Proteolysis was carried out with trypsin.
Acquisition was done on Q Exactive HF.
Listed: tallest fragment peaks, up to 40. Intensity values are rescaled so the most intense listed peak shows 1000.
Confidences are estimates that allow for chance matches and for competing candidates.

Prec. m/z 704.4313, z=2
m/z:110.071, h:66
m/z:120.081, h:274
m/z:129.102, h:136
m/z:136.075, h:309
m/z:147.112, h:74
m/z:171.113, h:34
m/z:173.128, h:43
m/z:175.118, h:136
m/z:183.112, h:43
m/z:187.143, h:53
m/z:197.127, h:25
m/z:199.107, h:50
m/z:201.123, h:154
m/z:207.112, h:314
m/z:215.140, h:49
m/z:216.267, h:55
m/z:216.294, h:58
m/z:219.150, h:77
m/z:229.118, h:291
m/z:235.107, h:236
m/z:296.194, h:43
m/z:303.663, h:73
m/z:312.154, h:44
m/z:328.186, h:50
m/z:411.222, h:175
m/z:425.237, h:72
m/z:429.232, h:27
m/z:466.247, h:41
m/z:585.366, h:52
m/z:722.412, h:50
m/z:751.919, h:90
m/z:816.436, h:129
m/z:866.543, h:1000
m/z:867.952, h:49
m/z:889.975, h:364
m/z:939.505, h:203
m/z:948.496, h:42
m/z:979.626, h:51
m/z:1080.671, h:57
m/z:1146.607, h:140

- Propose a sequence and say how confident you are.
  VEVTIPLAPVTLR
ID confidence: very strong

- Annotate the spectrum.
  175.118 -> y1 | 201.123 -> a2 | 229.118 -> b2 | 328.186 -> b3 | 411.222 -> b4-18 | 429.232 -> b4 | 585.366 -> y5 | 866.543 -> y8 | 979.626 -> y9 | 1080.671 -> y10

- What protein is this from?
  Ribosome hibernation promoting factor (raiA, A0AAX1K1E3), residues 54 to 66.